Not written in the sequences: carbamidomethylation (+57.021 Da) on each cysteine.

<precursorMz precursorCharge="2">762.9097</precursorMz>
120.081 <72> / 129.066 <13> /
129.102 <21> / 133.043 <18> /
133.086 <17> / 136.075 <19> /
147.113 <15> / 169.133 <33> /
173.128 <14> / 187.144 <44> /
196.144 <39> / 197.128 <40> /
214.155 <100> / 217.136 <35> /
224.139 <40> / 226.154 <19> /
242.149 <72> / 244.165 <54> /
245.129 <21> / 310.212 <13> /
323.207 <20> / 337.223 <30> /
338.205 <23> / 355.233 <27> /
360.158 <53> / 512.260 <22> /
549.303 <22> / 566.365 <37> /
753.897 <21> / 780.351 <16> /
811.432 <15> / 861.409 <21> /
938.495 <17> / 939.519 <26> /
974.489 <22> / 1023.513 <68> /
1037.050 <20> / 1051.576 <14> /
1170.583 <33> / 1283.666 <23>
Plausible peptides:
1. QIIFPDYVTGFPK | very strong, 99%
Calculated monoisotopic mass: 1523.8024 Da
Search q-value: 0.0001
Order taken from the database: Q1-I2, P5-D6, Y7-V8, T9-F11
Annotation: 120.081 is immonium F, 129.102 is y1-H2O, 136.075 is immonium Y, 147.113 is y1, 214.155 is a2, 224.139 is b2-H2O, 226.154 is y2-H2O, 242.149 is b2, 244.165 is y2, 245.129 is int FP, 337.223 is b3-H2O, 338.205 is b3-NH3, 355.233 is b3, 360.158 is int FPD, 512.260 is y9 2+, 549.303 is y5, 753.897 is p-H2O 2+, 811.432 is y7, 1023.513 is y9, 1170.583 is y10, 1283.666 is y11

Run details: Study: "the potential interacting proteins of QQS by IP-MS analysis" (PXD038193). Derived from Arabidopsis thaliana. Recorded for this sample: material: anthers; time: flower stage 12-15; genotype: QQS overexpression (35S:QQS-Flag); extract: anti-FLAG immunoprecipitation. Enzyme: trypsin. The measurements used LTQ as the mass spectrometer and HCD for fragmentation.